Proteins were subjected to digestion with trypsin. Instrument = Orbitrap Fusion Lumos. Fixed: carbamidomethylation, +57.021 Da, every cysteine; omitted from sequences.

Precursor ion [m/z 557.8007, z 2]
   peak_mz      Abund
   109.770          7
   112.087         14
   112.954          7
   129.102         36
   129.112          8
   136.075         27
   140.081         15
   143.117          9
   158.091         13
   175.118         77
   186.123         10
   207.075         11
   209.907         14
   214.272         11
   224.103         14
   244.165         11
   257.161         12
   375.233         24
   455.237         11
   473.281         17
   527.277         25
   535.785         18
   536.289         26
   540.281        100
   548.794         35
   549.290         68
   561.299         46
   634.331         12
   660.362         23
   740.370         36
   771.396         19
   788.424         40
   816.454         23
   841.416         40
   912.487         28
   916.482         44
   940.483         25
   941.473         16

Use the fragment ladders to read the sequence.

Charge 2+ and m/z 557.8007 put the neutral mass of the precursor at 1113.587 Da.

y-ion ladder, read starting at the C-terminus, from H2O plus a proton (19.018):
y1 175.118: +156.100 = R
y3 375.233: +200.115 = a gap that may be L/I + S, or T + V (this step gives no order)
y? 561.299: +186.066 = a gap that may be W, or A + D, or E + G (this step gives no order)
y? 660.362: +99.063 = V
y? 788.424: +128.062 = Q
y? 916.482: +128.058 = Q
Last y -> MH+ (whole peptide): 198.11 = a gap that may be P + T (this step gives no order)

Here is the b series, read from the N-terminus and starting from a proton (1.007):
b? 455.237: +454.230 = an open gap
b? 740.370: +285.133 = a gap that may be E + R, or V + W (this step gives no order)
b? 841.416: +101.046 = T
b? 940.483: +99.067 = V
Step from the final b ion to the whole peptide (MH+ - H2O): 156.10 = R

So far the sequence reads [198.11]QQV[186.066]TVR, with masses in place of the unread parts.

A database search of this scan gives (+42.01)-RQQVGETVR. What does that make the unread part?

(+42.01)-R accounts for the 198.11 gap (calc. 198.112).
GE accounts for the 186.066 gap (calc. 186.064).
The peptide's calculated mass is 1113.589 Da.

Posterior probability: 90%
Fragment assignments: 175.118 [y1]; 375.233 [y3]; 561.299 [y5]; 660.362 [y6]; 788.424 [y7]; 916.482 [y8]; 455.237 [b3]; 740.370 [b6]; 841.416 [b7]; 940.483 [b8]; 158.091 [y1-NH3]; 257.161 [y2-NH3]; 771.396 [y7-NH3]; 536.289 [b4-H2O]; 912.487 [a8]; 548.794 [prec-H2O++]; 549.290 [prec-NH3++]; 112.087 [imm R-NH3]; 129.112 [imm R]